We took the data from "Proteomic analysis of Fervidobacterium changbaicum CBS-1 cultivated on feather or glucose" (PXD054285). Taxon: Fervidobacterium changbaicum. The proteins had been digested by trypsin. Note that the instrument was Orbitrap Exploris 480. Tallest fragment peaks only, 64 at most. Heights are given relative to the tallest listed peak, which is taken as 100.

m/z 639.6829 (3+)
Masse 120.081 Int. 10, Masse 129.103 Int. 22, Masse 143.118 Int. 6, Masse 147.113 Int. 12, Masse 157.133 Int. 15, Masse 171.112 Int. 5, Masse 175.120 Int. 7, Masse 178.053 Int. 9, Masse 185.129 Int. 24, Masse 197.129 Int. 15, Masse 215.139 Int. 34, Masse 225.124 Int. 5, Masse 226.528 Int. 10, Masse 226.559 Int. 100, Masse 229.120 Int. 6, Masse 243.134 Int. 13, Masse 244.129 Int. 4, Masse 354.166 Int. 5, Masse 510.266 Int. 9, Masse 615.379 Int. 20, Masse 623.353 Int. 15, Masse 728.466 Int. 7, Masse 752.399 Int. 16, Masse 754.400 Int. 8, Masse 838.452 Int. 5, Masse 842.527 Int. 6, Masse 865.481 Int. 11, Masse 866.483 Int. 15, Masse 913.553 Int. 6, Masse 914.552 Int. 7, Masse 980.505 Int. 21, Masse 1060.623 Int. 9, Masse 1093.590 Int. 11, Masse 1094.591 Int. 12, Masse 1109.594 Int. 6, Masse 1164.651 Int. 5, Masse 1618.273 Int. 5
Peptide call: EIELEDKFANLGAQLVK
Probability: 0.90
Mods: none; Formula: C86H141N21O28; Mass error: +0.7 ppm; Protein: Chaperonin GroEL (groL, A0ABX5QTC8); Measured neutral mass: 1916.027 Da; Residues the ladder does not order: E1-I2, E3-K7, A9-N10, G12-V16
Marked peaks: {"215.14": "a2", "129.10": "y1-H2O", "615.38": "y6", "243.13": "b2", "147.11": "y1", "120.08": "imm F", "1060.62": "y10", "728.47": "y7", "913.55": "y9", "225.12": "b2-H2O", "354.17": "b3-H2O"}
Apparently also in the isolation window: LALDLEIATYR, charge 2, m/z 639.36; its peaks: y1 175.12, b2 185.13, y4 510.27, y5 623.35, y6 752.40, y7 865.48, y8 980.51, y9 1093.59